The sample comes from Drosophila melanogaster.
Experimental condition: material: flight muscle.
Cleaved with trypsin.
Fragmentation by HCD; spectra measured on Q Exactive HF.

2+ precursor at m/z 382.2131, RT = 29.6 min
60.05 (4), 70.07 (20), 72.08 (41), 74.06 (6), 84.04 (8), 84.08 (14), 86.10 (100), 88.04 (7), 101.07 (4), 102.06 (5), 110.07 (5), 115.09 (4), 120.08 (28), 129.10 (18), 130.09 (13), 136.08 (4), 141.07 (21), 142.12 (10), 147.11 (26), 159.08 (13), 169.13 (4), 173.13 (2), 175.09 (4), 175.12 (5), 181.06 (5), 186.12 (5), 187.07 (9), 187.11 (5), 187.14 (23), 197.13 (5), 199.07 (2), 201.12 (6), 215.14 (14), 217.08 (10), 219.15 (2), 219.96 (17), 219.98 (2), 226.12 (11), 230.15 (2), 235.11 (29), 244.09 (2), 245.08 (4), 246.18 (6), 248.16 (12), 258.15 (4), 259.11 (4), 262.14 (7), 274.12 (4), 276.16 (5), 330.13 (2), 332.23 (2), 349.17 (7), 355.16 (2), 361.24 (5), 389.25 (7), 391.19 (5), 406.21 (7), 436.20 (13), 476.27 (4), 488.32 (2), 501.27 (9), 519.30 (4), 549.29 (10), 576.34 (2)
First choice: LTLSSDK
Estimated confidence: 0.99
Mods: none; Molecular formula: C32H58N8O13; Theoretical neutral mass: 762.4123 Da; Cleavages seen: 5 of 6; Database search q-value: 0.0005; Order not fixed by the main ion series: L1-T2
Fragment annotation:
immonium L/I: 86.10
y1: 147.11
a2: 187.14
y1-18: 129.10
b2: 215.14
immonium K-17: 84.08
y1-17: 130.09
y4: 436.20
y5: 549.29
y3: 349.17
immonium D: 88.04
y2: 262.14
immonium T: 74.06
b2-18: 197.13
immonium S: 60.05